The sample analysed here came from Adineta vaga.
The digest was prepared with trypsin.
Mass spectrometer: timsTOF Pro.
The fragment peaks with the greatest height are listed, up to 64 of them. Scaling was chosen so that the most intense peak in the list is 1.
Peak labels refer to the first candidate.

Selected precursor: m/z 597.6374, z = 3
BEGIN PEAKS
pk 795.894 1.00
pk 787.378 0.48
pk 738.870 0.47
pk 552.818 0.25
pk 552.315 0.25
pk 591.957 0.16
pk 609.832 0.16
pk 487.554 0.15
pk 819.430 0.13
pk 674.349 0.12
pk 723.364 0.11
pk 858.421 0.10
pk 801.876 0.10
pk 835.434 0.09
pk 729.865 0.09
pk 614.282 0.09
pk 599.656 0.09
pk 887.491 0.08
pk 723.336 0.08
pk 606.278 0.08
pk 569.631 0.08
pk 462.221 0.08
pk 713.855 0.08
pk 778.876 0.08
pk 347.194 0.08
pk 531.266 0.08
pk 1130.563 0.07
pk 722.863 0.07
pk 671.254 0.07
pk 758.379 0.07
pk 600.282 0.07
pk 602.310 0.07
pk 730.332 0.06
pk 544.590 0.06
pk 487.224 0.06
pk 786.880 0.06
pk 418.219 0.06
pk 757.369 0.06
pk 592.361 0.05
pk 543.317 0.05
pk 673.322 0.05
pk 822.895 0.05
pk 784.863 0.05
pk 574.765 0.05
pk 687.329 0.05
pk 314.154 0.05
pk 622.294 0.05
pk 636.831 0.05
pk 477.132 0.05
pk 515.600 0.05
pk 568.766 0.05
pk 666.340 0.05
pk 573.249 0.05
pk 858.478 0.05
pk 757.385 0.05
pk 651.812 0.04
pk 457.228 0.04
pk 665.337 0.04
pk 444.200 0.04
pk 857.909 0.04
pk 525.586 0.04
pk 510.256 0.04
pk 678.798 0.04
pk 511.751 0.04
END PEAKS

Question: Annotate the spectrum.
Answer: 347.194 (y3), 444.200 (b4), 462.221 (y4), 543.317 (y9-H2O^2), 552.315 (y9^2), 552.818 (y9^2+i), 573.249 (b5), 591.957 (precursor-NH3^3), 600.282 (b10-NH3^2), 609.832 (y10^2), 665.337 (b11^2), 671.254 (b6-NH3), 673.322 (int PFIDEA), 674.349 (y11^2), 713.855 (b12-H2O^2), 722.863 (b12^2), 723.364 (b12^2+i), 729.865 (y12-H2O^2), 738.870 (y12^2), 778.876 (b13-NH3^2), 786.880 (y13-H2O^2), 787.378 (b13^2), 795.894 (y13^2), 819.430 (y7), 822.895 (b14^2)

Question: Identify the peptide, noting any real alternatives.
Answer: SLNEEDKRPFIDEAK
Conf.: high, 99%

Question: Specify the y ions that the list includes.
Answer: y3, y4, y7, y9, y10, y11, y12 and y13.